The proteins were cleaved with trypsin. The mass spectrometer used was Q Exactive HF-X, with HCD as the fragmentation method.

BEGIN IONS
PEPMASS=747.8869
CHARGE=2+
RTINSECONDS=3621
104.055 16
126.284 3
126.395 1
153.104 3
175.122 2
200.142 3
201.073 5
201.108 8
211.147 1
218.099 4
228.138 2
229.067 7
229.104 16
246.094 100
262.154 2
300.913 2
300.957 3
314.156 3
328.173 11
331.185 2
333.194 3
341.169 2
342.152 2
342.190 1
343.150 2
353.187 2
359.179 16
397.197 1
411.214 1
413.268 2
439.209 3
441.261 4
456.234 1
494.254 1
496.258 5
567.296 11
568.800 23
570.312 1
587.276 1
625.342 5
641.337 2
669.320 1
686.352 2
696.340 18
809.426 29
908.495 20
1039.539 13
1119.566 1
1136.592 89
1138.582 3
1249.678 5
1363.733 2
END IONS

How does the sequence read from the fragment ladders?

The precursor has m/z 747.8869 and charge 2+, which gives a neutral mass of 1493.759 Da.

Series: y; read from: C-terminus; start: water plus a proton (19.018):
y1 175.122: +156.104 = R
y2 262.154: +87.032 = S
y3 333.194: +71.040 = A
y4 496.258: +163.064 = Y
y5 567.296: +71.038 = A
y6 696.340: +129.044 = E
y7 809.426: +113.086 = L/I
y8 908.495: +99.069 = V
y9 1039.539: +131.044 = M
y10 1136.592: +97.053 = P
y11 1249.678: +113.086 = L/I
y12 1363.733: +114.055 = N
From the last y ion up to MH+: 131.03 = M

b series, read from the N-terminus, starting from a proton (1.007):
b2 246.094: +245.087 = a gap that may be M + N (this step gives no order)
b3 359.179: +113.085 = L/I
b4 456.234: +97.055 = P
b5 587.276: +131.042 = M
b6 686.352: +99.076 = V

Calculated mass 1493.737 Da; matched peptide MNLPMVIEAYASR. These steps cannot tell L from I.

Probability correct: 99%
Explained peaks: b2 at 246.094; y10 at 1136.592; y7 at 809.426; y10^2 at 568.800; y8 at 908.495; y6 at 696.340; int. PM at 229.104; b3 at 359.179; M immonium at 104.055; y9 at 1039.539; int. PMV at 328.173; y5 at 567.296; int. PM-CO at 201.108; b2-NH3 at 229.067; y4 at 496.258; y11 at 1249.678; y11^2 at 625.342; a2 at 218.099; int. LPMV at 441.261; y3 at 333.194; b4-NH3 at 439.209; int. NL-CO at 200.142; b6 at 686.352; y1 at 175.122; y2 at 262.154; int. PMVIEA at 641.337; a3 at 331.185; int. NL at 228.138; b3-H2O at 341.169; y12 at 1363.733; b3-NH3 at 342.152; int. LPM at 342.190; b6-NH3 at 669.320; y10-NH3 at 1119.566; int. LP at 211.147; b4 at 456.234; b5 at 587.276